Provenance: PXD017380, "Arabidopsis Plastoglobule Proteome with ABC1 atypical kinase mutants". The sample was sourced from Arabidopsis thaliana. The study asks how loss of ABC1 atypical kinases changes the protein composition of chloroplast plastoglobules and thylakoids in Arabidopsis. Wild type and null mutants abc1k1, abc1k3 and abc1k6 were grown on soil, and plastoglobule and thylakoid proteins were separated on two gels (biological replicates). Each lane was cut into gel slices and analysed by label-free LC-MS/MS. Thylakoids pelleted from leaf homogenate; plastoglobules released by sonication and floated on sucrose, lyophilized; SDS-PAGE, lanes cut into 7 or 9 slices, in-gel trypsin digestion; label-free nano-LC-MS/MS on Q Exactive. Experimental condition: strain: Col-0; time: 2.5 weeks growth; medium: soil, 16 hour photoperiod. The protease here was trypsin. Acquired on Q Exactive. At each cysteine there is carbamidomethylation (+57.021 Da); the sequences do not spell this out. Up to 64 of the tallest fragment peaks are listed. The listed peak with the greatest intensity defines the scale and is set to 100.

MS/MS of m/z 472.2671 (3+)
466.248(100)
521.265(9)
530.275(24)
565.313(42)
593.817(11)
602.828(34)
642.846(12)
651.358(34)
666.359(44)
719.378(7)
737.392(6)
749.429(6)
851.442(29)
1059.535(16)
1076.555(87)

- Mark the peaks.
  {"y4": 466.248, "y5 +V": 565.313, "y6 +T": 666.359, "y8 +GQ": 851.442, "y10 +PQ": 1076.555, "y11++ +K": 602.828, "y12++ +P": 651.358, "b7": 749.429, "y10-NH3": 1059.535, "y11-H2O++": 593.817, "y12-NH3++": 642.846}

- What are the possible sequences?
  LPKPQGQTVGSFR (0.99)

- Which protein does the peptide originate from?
  Protoporphyrinogen oxidase 1, chloroplastic (PPOX1, P55826), residues 268 to 280 (other genes whose proteins hold it: 1).